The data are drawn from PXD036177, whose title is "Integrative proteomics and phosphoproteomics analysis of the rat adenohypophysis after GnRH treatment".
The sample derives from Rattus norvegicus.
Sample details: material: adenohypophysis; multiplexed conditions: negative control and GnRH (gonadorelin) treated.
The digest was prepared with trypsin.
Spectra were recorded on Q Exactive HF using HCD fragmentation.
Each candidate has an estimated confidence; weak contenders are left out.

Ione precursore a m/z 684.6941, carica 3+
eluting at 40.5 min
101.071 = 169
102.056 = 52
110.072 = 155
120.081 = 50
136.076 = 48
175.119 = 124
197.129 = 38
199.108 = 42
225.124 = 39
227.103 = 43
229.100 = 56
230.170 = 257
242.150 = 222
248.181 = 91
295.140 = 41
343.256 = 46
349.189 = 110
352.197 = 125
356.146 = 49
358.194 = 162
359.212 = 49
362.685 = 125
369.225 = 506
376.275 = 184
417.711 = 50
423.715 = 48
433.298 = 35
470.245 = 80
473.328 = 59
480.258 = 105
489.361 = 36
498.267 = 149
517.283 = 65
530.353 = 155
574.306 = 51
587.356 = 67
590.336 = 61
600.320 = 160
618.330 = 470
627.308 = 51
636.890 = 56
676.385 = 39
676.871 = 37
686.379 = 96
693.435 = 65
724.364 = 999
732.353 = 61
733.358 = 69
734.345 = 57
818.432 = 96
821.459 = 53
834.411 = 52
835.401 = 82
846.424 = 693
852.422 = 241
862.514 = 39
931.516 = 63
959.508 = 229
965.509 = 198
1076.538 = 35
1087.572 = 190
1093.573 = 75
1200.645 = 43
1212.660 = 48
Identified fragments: y1 (175.119), y3 (369.225), y4 (498.267), y5 (627.308), y6 (724.364), y6^2 (362.685), y7 (852.422), y8 (965.509), y9 (1093.573), b1 (359.212), b3 (517.283), b4 (618.330), b6 (846.424), b7 (959.508), b8 (1087.572), b9 (1200.645), y3-NH3 (352.197), y4-H2O (480.258), y7-H2O (834.411), y7-NH3 (835.401), y7-H2O^2 (417.711), y9-NH3 (1076.538), b4-H2O (600.320), a4 (590.336), a6 (818.432), a7 (931.516), internal-TP (199.108), internal-PE (227.103), internal-PM (229.100), internal-LQ (242.150), internal-PEE (356.146), internal-PMLQ (470.245), Imm-Q (101.071), Imm-E (102.056), cleaved tag (230.170)
Likeliest peptide: [TMT6plex]-EGTTPMLQLQPEEPPR (firm, 99%)
Modifications: a TMT 6/10/11-plex tag on the N-terminus
Share of listed intensity explained: 75%
Bond coverage: 12 of 15
Protein: Laminin subunit alpha-5 (Lama5, F1MAN8)
Protein positions: 3228-3243
Neutral mass: 2051.060 Da